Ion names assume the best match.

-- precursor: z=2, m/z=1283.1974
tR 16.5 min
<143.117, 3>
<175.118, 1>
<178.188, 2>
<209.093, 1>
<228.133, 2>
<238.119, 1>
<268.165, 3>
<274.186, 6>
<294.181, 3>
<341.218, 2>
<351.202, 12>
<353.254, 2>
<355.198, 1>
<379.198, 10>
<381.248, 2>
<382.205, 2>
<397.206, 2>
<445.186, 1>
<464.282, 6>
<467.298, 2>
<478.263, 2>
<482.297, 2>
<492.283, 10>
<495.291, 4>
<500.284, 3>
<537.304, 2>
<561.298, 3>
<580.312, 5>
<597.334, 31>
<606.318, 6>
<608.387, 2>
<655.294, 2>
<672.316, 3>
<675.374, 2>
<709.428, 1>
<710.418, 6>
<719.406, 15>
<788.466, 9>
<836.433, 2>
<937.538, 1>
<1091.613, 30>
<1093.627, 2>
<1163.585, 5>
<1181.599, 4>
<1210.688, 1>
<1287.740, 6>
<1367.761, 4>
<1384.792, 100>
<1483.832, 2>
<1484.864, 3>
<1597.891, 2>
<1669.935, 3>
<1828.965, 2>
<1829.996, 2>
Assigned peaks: y(1) at 175.118; b(2)-H2O at 209.093; int IN at 228.133; int PGL at 268.165; y(2) at 274.186; int VPP at 294.181; int LIN at 341.218; int PVPG at 351.202; b(4)-H2O at 379.198; int PGLI at 381.248; int ANVP at 382.205; b(4) at 397.206; int C(+57.02)ANV at 445.186; b(5)-H2O at 492.283; int PGLIN at 495.291; y(4) at 500.284; y(5)-NH3 at 580.312; y(5) at 597.334; b(6)-H2O at 606.318; y(6) at 710.418; b(7)-H2O at 719.406; y(8) at 937.538; y(10) at 1091.613; b(11)-H2O at 1163.585; b(11) at 1181.599; y(12) at 1287.740; y(13)-NH3 at 1367.761; y(13) at 1384.792; y(15) at 1597.891; y(17) at 1828.965
Peptide: EPGLINLC(+57.02)ANVPPVPGNILPPEVR - high
Modifications: carbamidomethylation on C8; Bond coverage: 12 of 23; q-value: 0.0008; Order not fixed by the main ion series: E1-L4, I5-L7, C8-A9, N10-V11, P13-V14, P15-G16, N17-I18, P21-E22

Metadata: Digestion of the proteins employed trypsin. Instrument: Orbitrap Fusion Lumos.